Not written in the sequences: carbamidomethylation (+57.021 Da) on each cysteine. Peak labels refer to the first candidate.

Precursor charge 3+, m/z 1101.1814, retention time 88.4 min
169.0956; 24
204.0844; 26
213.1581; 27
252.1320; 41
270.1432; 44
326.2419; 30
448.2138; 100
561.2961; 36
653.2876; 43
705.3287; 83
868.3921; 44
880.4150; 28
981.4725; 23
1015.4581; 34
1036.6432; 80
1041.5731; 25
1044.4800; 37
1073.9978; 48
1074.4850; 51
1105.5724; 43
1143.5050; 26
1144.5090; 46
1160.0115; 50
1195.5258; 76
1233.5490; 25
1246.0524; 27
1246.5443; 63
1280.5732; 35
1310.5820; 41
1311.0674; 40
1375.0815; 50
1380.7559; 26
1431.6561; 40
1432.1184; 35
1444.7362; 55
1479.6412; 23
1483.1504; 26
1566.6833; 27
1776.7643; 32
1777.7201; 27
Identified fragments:
y6 705.3287
y7 868.3921
y8 1015.4581
y9 1143.5050
y10 1280.5732
y12 1479.6412
y14 1776.7643
y18++ 1073.9978
y20++ 1160.0115
y21++ 1195.5258
y22++ 1246.0524
y23++ 1310.5820
y24++ 1375.0815
y25++ 1431.6561
y28+++ 1044.4800
PAT-H2O internal 252.1320
PAT internal 270.1432
y22++ iso1 1246.5443
Best hit: GLPATLEETAGDSGLIHCQAHQFYPSMSQR
Confidence: 90%
Modified residues: only the fixed ones; Molecular formula: C141H217N41O47S2; Calculated mass: 3300.5292 Da; Matched intensity: 49%; Bonds covered: 15 of 29; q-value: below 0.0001; Protein: Plexin-B3 (PLXNB3, Q9ULL4); Position in protein: 730-759; Species: Homo sapiens; Observed mass: 3300.522 Da; Stretches of unproven order: G1-L2, P3-T5, G11-D12, S13-I16, H17-C18, Q19-A20, P25-R30

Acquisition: Material from Homo sapiens was analysed. Experimental condition: material: retinal pigment epithelium, organelle-enriched fraction; clinical group: no AMD (Minnesota Grading System stage 1). Proteins were cut into peptides with trypsin. Spectra were acquired on Orbitrap Fusion Lumos.